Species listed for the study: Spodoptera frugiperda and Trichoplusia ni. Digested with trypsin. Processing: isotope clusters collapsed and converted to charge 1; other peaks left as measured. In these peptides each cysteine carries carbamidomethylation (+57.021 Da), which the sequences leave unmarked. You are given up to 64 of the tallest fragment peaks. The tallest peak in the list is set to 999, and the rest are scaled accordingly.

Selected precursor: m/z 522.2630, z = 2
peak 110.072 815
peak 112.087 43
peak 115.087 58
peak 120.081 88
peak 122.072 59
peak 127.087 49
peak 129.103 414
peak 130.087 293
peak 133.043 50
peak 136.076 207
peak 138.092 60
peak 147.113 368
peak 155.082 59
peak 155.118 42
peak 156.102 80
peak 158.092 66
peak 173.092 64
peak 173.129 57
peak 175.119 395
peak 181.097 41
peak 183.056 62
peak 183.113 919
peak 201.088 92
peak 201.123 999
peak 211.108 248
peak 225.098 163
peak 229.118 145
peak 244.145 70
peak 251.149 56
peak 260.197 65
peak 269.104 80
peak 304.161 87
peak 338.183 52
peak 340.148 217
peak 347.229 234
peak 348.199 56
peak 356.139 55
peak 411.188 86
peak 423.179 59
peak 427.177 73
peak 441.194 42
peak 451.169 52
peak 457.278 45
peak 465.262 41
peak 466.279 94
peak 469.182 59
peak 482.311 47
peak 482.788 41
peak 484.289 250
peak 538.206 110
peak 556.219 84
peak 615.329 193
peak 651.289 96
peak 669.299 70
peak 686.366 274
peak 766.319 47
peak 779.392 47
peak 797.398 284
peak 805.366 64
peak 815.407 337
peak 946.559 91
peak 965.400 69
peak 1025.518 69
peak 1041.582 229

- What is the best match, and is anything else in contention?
  EVEAMHSLK (99%)

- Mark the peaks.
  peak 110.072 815 [imm(H)]
peak 112.087 43 [?]
peak 115.087 58 [?]
peak 120.081 88 [?]
peak 122.072 59 [?]
peak 127.087 49 [?]
peak 129.103 414 [y(1)-H2O]
peak 130.087 293 [y(1)-NH3]
peak 133.043 50 [?]
peak 136.076 207 [?]
peak 138.092 60 [?]
peak 147.113 368 [y(1)]
peak 155.082 59 [?]
peak 155.118 42 [?]
peak 156.102 80 [?]
peak 158.092 66 [?]
peak 173.092 64 [int. EA-CO]
peak 173.129 57 [?]
peak 175.119 395 [?]
peak 181.097 41 [?]
peak 183.056 62 [?]
peak 183.113 919 [?]
peak 201.088 92 [int. EA]
peak 201.123 999 [a(2)]
peak 211.108 248 [b(2)-H2O]
peak 225.098 163 [int. HS]
peak 229.118 145 [b(2)]
peak 244.145 70 [?]
peak 251.149 56 [?]
peak 260.197 65 [y(2)]
peak 269.104 80 [int. MH]
peak 304.161 87 [?]
peak 338.183 52 [int. HSL]
peak 340.148 217 [b(3)-H2O]
peak 347.229 234 [y(3)]
peak 348.199 56 [?]
peak 356.139 55 [int. MHS]
peak 411.188 86 [b(4)-H2O]
peak 423.179 59 [?]
peak 427.177 73 [int. AMHS]
peak 441.194 42 [?]
peak 451.169 52 [?]
peak 457.278 45 [?]
peak 465.262 41 [?]
peak 466.279 94 [y(4)-H2O]
peak 469.182 59 [?]
peak 482.311 47 [?]
peak 482.788 41 [?]
peak 484.289 250 [y(4)]
peak 538.206 110 [?]
peak 556.219 84 [?]
peak 615.329 193 [y(5)]
peak 651.289 96 [?]
peak 669.299 70 [?]
peak 686.366 274 [y(6)]
peak 766.319 47 [b(7)-H2O]
peak 779.392 47 [?]
peak 797.398 284 [y(7)-H2O]
peak 805.366 64 [?]
peak 815.407 337 [y(7)]
peak 946.559 91 [?]
peak 965.400 69 [?]
peak 1025.518 69 [?]
peak 1041.582 229 [?]

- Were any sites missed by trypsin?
  No site was missed.

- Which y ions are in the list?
  y1, y2, y3, y4, y5, y6 and y7.